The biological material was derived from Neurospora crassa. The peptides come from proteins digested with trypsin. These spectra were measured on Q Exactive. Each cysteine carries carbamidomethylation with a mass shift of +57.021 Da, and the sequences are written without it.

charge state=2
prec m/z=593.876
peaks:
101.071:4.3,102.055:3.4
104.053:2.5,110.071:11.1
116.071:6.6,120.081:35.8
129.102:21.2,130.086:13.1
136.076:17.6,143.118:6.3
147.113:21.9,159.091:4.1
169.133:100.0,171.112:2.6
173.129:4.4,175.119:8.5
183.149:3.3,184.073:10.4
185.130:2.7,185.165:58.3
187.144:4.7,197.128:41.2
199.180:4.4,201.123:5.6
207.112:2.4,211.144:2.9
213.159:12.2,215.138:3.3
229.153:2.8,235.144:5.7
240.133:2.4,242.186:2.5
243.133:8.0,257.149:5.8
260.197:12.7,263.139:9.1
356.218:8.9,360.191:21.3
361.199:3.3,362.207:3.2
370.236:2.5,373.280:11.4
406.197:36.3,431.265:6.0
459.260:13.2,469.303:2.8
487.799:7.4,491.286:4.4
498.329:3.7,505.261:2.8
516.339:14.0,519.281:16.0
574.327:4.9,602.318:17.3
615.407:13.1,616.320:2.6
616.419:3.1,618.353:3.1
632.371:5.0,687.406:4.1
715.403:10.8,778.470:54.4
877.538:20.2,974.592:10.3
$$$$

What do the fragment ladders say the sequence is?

The neutral mass of the precursor (m/z 593.876, 2+) is 1185.737 Da.

y series, reading in from the C-terminus, initial value water plus a proton (19.018):
y1 147.113: +128.095 = K
y2 260.197: +113.084 = L/I
y3 373.280: +113.083 = L/I
y4 516.339: +143.059 = E(+14.02)
y5 615.407: +99.068 = V
y6 778.470: +163.063 = Y
y7 877.538: +99.068 = V
y8 974.592: +97.054 = P
Between the last y ion and the whole peptide (MH+): 212.15 = possibly L/I + V

What the steps support is <gap 212.15>PVYVE[Methyl]LLK; they leave the rest open. Any L could be I.

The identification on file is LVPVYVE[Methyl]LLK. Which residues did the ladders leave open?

212.15: LV, 212.152 by calculation
Total: 1185.737 Da calculated, 1185.737 Da from the precursor.

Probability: 90%
What each peak is: 129.10 is y1-H2O+; 130.09 is y1-NH3+; 136.08 is imm. Y; 147.11 is y1+; 185.17 is a2+; 213.16 is b2+; 242.19 is y2-H2O+; 260.20 is y2+; 356.22 is int(VE[Methyl]L); 360.19 is int(PVY); 362.21 is int(VYV); 370.24 is int(E[Methyl]LL); 373.28 is y3+; 406.20 is int(YVE[Methyl]); 459.26 is int(VPVY); 469.30 is int(VE[Methyl]LL); 487.80 is y8++; 498.33 is y4-H2O+; 516.34 is y4+; 519.28 is int(YVE[Methyl]L); 602.32 is int(PVYVE[Methyl]); 615.41 is y5+; 715.40 is int(PVYVE[Methyl]L); 778.47 is y6+; 877.54 is y7+; 974.59 is y8+